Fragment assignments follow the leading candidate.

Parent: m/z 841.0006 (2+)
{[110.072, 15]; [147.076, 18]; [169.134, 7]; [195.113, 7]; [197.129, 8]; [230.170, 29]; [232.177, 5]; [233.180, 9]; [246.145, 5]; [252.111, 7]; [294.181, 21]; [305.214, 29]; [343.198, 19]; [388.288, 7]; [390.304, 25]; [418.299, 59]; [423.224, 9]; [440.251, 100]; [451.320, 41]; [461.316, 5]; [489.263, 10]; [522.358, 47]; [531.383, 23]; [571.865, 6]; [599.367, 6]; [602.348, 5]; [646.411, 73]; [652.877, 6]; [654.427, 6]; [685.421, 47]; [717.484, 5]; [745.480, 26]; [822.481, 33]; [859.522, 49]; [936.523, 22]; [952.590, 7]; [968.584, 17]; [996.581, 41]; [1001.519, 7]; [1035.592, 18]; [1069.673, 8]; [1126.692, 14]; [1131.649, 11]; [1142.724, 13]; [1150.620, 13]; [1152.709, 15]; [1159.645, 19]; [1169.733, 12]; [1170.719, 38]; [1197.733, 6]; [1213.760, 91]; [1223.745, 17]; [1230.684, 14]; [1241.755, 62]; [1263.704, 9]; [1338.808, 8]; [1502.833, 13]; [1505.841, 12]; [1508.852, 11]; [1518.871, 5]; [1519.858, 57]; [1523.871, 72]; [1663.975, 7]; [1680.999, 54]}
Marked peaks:
| m/z | ion |
|---|---|
| 646.411 | b3 |
| 418.299 | b1 |
| 1680.999 | parent |
| 859.522 | b5 |
| 522.358 | y2 |
| 685.421 | y3 |
| 996.581 | b6 |
| 451.320 | y1 |
| 822.481 | y4 |
| 305.214 | tag ion |
| 745.480 | b4 |
| 390.304 | a1 |
| 531.383 | b2 |
| 936.523 | y5 |
| 1159.645 | b7 |
| 1035.592 | y6 |
| 968.584 | a6 |
| 110.072 | immonium H |
| 1230.684 | b8 |
| 1150.620 | y7 |
| 1131.649 | a7 |
| 1263.704 | y8 |
| 717.484 | a4 |
Sequences that fit:
1. [+304.2071]-LIDVNHYAK[+304.2071] (prob. 99%)
Error: +0.6 ppm; Explained intensity: 47%; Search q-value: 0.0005; Protein's organism: Homo sapiens

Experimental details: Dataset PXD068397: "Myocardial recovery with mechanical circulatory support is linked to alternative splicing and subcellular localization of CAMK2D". Species: Homo sapiens. The proteins had been digested by trypsin. Instrument of acquisition: Q Exactive HF-X. Processing: isotope clusters collapsed and converted to charge 1; other peaks left as measured.